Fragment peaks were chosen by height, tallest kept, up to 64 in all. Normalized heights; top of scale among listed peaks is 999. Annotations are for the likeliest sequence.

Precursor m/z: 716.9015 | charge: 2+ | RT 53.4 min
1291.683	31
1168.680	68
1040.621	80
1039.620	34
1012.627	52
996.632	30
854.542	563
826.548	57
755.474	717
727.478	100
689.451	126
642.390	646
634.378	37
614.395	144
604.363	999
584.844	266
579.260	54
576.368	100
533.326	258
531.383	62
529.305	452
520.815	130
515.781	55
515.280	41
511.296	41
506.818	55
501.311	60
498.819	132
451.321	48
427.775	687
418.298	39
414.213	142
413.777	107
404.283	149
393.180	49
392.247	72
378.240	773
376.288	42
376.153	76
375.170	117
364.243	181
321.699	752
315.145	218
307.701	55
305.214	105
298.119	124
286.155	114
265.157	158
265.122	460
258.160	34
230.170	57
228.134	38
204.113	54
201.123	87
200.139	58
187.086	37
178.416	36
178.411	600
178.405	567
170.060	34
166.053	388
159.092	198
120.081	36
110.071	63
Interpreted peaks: 110.07 (immonium H), 159.09 (immonium W), 166.05 (y1), 200.14 (int. QV-CO), 201.12 (y2-CH4SO), 228.13 (int. QV), 258.16 (int. VW-CO), 265.12 (y2), 286.16 (int. VW), 305.21 (tag ion), 315.15 (int. WQ), 375.17 (y3-H2O), 376.15 (y3-NH3), 378.24 (b4 2+), 392.25 (b1), 393.18 (y3), 414.21 (int. VWQ), 427.78 (b5 2+), 501.31 (a2), 511.30 (b2-H2O), 520.82 (b6 2+), 529.31 (b2), 579.26 (y4), 584.84 (b7 2+), 614.40 (a3), 634.38 (b8 2+), 642.39 (b3), 727.48 (a4), 755.47 (b4), 826.55 (a5), 854.54 (b5), 1012.63 (a6), 1040.62 (b6), 1168.68 (b7)
Assignment: (+304.21)-SHLIVWQVM(+15.99), 99%
Mods: a TMTpro tag on the N-terminus and oxidation on M9
Monoisotopic mass: 1431.7869 Da
From protein: C-Jun-amino-terminal kinase-interacting protein 4 (SPAG9, O60271)
Residues: 1309-1317
Measured neutral mass: 1431.788 Da
Termini: one end was not made by the enzyme
Order not fixed by the main ion series: none

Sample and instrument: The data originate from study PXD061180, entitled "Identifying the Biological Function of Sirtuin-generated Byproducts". Biological source: Homo sapiens. Experimental condition: strain: HCT116; material: cell lysate; extract: soluble fraction after 48-58 °C heat gradient; multiplexed treatments: water control, O-acetyl-ADP-ribose, ADP-ribose, nicotinamide, NAD, AMP (1 mM each). The proteins were cleaved with trypsin. MS/MS on Orbitrap Fusion Lumos, fragmentation by HCD.